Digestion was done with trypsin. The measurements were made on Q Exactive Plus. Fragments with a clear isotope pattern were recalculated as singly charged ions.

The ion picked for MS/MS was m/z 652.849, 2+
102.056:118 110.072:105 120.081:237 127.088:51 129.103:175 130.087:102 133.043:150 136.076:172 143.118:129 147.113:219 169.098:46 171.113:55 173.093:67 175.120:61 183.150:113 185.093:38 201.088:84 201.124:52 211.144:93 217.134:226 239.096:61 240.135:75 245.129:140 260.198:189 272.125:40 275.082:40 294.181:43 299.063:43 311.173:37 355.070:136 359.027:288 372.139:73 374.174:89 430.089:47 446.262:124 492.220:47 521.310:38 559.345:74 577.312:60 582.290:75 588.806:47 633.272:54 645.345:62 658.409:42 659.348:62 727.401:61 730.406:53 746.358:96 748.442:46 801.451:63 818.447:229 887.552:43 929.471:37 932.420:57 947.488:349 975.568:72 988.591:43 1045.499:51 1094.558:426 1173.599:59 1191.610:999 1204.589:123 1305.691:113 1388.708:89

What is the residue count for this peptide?
11 residues in total.

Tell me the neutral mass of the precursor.
1303.683 Da, the result of (m/z minus 1.00728) times 2.

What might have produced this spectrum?
IPFEC[Carbamidomethyl]VIGEIK (0.99)

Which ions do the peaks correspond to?
147.113  y1
260.198  y2
446.262  y4
559.345  y5
658.409  y6
818.447  y7
947.488  y8
1094.558  y9
1191.610  y10
211.144  b2
746.358  b6
1045.499  b9
129.103  y1-H2O
130.087  y1-NH3
929.471  y8-H2O
1173.599  y10-H2O
183.150  a2
143.118  IG-CO internal
171.113  IG internal
217.134  PF-CO internal
245.129  PF internal
374.174  PFE internal
633.272  PFEC[Carbamidomethyl]V internal
102.056  immonium E
120.081  immonium F
133.043  immonium C(cam)